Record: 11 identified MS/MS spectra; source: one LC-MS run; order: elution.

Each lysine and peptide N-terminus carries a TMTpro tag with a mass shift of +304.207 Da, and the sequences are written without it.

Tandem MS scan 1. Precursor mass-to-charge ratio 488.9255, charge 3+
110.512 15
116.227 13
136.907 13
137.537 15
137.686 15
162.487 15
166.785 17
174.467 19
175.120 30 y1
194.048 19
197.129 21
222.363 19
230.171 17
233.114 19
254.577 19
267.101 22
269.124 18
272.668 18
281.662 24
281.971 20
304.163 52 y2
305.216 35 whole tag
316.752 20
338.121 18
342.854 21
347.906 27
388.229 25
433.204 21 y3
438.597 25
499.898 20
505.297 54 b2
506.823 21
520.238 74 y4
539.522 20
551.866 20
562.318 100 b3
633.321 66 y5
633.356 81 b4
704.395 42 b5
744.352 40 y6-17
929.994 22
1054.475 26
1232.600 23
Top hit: AEGAAQLSEER - 99%
Molecular formula: C54[13C]7H102N16[15N]2O23; Theoretical neutral mass: 1463.7541 Da; Precursor neutral mass: 1463.755 Da

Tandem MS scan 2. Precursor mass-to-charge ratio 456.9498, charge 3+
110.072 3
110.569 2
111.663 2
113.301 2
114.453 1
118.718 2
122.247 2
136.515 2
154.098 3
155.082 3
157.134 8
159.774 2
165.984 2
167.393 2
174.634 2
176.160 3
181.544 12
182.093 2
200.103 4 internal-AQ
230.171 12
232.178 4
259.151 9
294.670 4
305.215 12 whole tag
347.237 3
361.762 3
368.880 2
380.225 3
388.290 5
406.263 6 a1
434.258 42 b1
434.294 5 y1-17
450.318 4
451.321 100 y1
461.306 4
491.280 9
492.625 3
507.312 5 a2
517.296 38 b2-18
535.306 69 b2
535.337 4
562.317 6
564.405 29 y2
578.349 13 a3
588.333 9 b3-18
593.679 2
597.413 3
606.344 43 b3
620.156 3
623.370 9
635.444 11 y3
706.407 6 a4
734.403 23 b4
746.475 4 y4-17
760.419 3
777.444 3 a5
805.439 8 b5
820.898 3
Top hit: ETAQALK - 90%; ETAQAIK - 10%
Molecular formula: C48[13C]14H107N11[15N]4O18; Theoretical neutral mass: 1367.8270 Da; Precursor neutral mass: 1367.828 Da

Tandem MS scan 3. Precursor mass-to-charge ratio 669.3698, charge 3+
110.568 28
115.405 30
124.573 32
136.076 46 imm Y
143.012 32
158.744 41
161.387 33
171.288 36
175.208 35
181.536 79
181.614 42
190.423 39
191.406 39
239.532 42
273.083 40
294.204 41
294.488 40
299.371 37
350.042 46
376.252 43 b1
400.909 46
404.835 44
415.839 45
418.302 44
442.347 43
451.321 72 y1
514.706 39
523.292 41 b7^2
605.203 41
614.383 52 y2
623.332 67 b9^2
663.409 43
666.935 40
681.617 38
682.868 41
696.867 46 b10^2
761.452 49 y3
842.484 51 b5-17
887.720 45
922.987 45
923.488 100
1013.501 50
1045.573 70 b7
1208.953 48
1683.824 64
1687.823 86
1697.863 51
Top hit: ANNRVADEAFYK - 90%
Molecular formula: C77[13C]14H142N20[15N]4O26; Theoretical neutral mass: 2005.0878 Da; Precursor neutral mass: 2005.088 Da

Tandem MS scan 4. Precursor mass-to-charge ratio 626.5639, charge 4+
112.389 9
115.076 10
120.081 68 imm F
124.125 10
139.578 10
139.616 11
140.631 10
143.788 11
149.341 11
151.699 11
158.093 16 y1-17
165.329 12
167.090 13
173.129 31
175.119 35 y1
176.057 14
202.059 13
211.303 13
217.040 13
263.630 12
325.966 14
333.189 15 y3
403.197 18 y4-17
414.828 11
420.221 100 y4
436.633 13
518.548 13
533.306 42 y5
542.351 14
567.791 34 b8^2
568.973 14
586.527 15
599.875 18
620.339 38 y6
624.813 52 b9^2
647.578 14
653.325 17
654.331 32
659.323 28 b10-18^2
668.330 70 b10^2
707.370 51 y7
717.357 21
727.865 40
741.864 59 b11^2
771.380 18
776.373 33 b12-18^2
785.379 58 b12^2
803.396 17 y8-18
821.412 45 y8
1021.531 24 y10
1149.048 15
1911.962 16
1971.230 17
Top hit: GVSGDREENSFSLNSSISSAR - 99%
Molecular formula: C96[13C]7H168N30[15N]2O40; Theoretical neutral mass: 2502.2271 Da; Precursor neutral mass: 2502.226 Da

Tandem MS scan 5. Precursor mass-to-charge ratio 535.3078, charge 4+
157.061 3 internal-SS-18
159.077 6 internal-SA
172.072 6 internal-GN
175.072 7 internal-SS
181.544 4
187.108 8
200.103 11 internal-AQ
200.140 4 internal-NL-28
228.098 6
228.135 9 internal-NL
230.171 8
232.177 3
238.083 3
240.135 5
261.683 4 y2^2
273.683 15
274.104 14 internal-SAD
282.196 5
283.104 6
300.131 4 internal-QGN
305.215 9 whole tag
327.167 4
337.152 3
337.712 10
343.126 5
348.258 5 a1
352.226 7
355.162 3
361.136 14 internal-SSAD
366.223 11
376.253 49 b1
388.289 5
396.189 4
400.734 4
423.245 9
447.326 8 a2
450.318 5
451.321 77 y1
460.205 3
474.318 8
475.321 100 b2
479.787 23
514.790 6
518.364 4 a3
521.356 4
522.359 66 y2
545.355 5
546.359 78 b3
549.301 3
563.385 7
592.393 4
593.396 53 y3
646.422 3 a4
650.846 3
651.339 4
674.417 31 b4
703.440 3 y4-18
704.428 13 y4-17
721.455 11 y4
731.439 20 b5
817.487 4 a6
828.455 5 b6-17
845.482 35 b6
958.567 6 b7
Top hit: AVAQGNLSSADVQAAK - 99%
Molecular formula: C79[13C]14H158N22[15N]4O30; Theoretical neutral mass: 2137.1988 Da; Precursor neutral mass: 2137.202 Da

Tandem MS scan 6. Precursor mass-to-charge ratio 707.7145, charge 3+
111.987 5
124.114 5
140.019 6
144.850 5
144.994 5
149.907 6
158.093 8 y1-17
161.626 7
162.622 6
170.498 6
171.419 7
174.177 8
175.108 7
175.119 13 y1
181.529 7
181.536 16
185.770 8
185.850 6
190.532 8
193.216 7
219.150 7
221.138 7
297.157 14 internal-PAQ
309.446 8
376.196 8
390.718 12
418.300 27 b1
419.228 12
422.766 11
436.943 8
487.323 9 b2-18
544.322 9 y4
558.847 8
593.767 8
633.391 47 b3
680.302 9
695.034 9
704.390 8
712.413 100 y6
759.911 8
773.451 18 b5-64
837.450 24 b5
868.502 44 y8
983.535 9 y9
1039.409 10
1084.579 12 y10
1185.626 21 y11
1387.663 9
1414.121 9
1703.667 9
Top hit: LSQM(+15.99)GVTTDGVPAQQLR - 99%
Molecular formula: C83[13C]7H154N24[15N]2O30S; Theoretical neutral mass: 2120.1220 Da; Precursor neutral mass: 2120.122 Da

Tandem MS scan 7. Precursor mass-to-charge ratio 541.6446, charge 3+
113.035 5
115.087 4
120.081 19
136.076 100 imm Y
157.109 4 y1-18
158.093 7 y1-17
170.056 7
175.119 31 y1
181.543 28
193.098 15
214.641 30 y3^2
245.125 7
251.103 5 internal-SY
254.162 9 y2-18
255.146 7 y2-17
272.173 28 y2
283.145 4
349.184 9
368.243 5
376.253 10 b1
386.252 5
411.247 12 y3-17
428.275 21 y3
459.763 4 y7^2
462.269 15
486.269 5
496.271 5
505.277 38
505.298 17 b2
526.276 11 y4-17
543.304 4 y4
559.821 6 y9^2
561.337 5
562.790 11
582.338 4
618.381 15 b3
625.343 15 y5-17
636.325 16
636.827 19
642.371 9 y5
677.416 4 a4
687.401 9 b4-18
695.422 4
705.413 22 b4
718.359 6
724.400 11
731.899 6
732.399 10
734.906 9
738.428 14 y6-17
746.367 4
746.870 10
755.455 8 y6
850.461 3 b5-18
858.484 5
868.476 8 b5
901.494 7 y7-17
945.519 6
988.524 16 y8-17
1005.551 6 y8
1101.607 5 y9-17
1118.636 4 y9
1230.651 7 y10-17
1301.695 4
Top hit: AELSYLVDRPR - 99%
Molecular formula: C66[13C]7H120N18[15N]2O21; Theoretical neutral mass: 1621.9112 Da; Precursor neutral mass: 1621.912 Da

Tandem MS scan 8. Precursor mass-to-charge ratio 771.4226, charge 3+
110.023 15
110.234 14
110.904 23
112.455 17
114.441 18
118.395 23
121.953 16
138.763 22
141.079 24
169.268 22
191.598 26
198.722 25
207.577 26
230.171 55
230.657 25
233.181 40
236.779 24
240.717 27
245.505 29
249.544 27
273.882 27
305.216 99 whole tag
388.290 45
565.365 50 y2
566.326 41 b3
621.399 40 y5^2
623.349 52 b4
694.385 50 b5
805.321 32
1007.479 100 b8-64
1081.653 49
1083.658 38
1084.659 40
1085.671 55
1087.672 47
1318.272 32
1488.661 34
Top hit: GGFGAM(+15.99)DDPFKNK - 90%
Molecular formula: C85[13C]21H165N19[15N]6O29S; Theoretical neutral mass: 2311.2452 Da; Precursor neutral mass: 2311.246 Da

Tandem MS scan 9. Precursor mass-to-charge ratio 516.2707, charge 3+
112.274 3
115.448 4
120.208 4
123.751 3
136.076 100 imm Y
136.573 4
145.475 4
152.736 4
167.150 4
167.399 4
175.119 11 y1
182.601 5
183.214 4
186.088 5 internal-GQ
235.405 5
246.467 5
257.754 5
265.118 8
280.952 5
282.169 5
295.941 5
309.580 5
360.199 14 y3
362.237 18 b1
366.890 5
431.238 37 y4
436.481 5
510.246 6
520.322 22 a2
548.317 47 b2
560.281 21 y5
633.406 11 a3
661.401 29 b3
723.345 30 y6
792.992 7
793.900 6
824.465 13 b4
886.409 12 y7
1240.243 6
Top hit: GWLYYEAGQR - 99%
Molecular formula: C66[13C]7H104N16[15N]2O19; Theoretical neutral mass: 1545.7901 Da; Precursor neutral mass: 1545.790 Da

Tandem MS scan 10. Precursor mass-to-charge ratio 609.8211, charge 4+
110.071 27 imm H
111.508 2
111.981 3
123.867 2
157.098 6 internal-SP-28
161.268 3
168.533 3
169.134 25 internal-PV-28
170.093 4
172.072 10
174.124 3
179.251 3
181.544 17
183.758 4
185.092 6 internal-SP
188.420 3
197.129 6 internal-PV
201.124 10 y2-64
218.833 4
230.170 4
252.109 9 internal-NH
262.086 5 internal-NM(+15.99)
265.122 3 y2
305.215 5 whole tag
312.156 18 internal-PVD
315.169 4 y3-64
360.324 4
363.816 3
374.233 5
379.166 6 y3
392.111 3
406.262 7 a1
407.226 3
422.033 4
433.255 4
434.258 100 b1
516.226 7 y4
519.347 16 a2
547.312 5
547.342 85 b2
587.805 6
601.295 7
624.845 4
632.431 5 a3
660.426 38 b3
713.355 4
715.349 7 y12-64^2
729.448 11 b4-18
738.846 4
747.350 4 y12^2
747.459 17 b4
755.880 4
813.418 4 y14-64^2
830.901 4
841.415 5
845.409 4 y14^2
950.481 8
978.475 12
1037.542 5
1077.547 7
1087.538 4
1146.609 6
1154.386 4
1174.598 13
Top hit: EILSPVDIIDRNNHHNM(+15.99)V - 90%
Molecular formula: C98[13C]7H171N29[15N]2O33S; Theoretical neutral mass: 2435.2552 Da; Precursor neutral mass: 2435.255 Da

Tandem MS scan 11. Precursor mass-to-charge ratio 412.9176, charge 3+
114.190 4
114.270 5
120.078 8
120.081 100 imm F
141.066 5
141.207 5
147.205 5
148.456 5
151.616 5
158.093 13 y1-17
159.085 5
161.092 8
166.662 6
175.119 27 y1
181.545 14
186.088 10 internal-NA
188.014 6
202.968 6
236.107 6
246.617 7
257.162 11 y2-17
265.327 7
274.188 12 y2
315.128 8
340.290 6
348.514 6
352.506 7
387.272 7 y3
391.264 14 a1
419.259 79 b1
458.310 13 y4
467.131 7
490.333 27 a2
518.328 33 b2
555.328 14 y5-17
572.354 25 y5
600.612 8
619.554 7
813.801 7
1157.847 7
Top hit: NVFNALVR - 99%
Molecular formula: C50[13C]7H94N14[15N]2O14; Theoretical neutral mass: 1235.7311 Da; Precursor neutral mass: 1235.731 Da

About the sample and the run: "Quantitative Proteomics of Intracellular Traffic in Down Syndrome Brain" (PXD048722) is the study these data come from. This one is from Mus musculus. Sample details: strain: Ts65Dn x B6C3F1 offspring; material: cerebral cortex synaptic fraction; extract: Triton-insoluble synaptic fraction. Peptides were produced with trypsin as the protease. The instrument in this experiment was Orbitrap Fusion.